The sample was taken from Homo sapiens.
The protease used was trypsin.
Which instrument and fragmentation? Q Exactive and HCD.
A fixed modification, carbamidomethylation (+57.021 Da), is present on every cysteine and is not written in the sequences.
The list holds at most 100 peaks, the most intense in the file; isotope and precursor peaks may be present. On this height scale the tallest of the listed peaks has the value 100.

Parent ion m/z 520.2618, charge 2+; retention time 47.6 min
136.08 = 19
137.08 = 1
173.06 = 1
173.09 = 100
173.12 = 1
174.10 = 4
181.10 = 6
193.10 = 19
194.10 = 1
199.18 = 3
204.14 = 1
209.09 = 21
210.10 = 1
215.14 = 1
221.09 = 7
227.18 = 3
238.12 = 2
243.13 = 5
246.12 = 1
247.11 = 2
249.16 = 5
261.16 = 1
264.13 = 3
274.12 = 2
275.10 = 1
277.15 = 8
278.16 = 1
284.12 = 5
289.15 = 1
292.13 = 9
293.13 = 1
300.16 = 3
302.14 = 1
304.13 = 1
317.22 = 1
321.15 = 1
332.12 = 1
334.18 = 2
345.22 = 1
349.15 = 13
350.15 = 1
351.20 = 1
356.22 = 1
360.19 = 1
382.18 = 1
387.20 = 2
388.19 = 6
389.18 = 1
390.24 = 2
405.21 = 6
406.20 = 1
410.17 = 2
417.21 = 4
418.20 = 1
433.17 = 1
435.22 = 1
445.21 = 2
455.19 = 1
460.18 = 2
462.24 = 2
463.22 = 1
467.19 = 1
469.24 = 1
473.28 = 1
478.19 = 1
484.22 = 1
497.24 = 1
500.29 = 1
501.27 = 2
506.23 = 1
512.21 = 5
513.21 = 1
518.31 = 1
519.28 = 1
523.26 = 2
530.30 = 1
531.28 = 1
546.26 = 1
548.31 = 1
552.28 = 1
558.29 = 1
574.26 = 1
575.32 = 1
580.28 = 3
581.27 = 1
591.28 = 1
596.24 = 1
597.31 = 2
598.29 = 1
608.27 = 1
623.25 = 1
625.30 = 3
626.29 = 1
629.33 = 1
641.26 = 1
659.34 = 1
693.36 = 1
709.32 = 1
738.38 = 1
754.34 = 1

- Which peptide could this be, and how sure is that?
  GYQYLLEPG (high)

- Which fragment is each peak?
  - 173.09: y2+
- 302.14: y3+
- 221.09: b2+
- 349.15: b3+
- 512.21: b4+
- 625.30: b5+
- 738.38: b6+
- 284.12: y3-H2O+
- 332.12: b3-NH3+
- 608.27: b5-NH3+
- 193.10: a2+
- 321.15: a3+
- 484.22: a4+
- 597.31: a5+
- 199.18: int. LL-CO
- 215.14: int. LE-CO
- 227.18: int. LL
- 243.13: int. LE
- 249.16: int. YL-CO
- 264.13: int. YQ-CO
- 277.15: int. YL
- 292.13: int. YQ
- 356.22: int. LLE
- 390.24: int. YLL
- 405.21: int. QYL
- 455.19: int. YQY
- 519.28: int. YLLE
- 136.08: imm. Y
- 137.08: imm. Y isotope
- 174.10: y2+ isotope
- 194.10: a2+ isotope
- 278.16: int. YL isotope
- 293.13: int. YQ isotope
- 513.21: b4+ isotope

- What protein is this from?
  Beta-crystallin B1 (CRYBB1, P53674), residues 203 to 211.